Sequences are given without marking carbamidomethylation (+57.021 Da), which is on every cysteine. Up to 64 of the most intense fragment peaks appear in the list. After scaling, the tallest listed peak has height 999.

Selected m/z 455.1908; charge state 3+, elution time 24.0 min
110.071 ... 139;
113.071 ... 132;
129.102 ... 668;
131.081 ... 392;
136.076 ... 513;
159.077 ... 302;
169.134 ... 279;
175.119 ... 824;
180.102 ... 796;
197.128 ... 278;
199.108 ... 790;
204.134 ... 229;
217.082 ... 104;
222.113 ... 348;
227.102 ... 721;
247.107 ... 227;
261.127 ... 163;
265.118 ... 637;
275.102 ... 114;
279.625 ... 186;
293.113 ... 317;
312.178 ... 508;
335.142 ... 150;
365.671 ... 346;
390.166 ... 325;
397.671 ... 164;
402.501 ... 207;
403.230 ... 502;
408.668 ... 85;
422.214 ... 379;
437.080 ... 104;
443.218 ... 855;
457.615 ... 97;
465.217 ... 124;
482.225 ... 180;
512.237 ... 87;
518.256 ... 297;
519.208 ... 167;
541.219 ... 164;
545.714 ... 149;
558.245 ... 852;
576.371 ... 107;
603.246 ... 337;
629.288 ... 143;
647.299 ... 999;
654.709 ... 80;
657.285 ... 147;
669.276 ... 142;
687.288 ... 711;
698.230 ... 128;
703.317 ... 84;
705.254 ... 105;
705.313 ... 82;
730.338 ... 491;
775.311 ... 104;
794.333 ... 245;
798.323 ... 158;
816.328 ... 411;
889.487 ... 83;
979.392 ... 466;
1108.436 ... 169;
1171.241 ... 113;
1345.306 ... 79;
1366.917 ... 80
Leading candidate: ASPEYEEN[Deamidated]MHR - 99%
Monoisotopic mass: 1362.5510 Da | Precursor error: -0.3 ppm | Protein match: Endoplasmic reticulum resident protein 27 (ERP27, Q96DN0) | Residues: 171-181 | Species: Homo sapiens | Observed mass: 1362.551 Da | Order taken from the database: A1-S2
Fragment ions: 175.119 (y1), 312.178 (y2), 443.218 (y3), 222.113 (y3²⁺), 558.245 (y4), 279.625 (y4²⁺), 687.288 (y5), 816.328 (y6), 408.668 (y6²⁺), 979.392 (y7), 1108.436 (y8), 603.246 (y9²⁺), 402.501 (y9³⁺), 159.077 (b2), 541.219 (y4-NH3), 669.276 (y5-H2O), 335.142 (y5-H2O²⁺), 798.323 (y6-H2O), 545.714 (y8-H2O²⁺), 131.081 (a2), 199.108 (internal PE-CO), 227.102 (internal PE), 265.118 (internal EY-CO), 275.102 (internal EY-H2O), 293.113 (internal EY), 390.166 (internal PEY), 519.208 (internal PEYE), 110.071 (imm H), 136.076 (imm Y)

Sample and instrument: The sample originates from Homo sapiens. Experimental condition: clinical group: histologically normal; time: adult; material: pancreas; extract: basic reversed-phase peptide fractionation; method: basic reversed-phase fractionation, LTQ Orbitrap Elite; fraction: 09. Protein cleavage by trypsin. The method of fragmentation was HCD.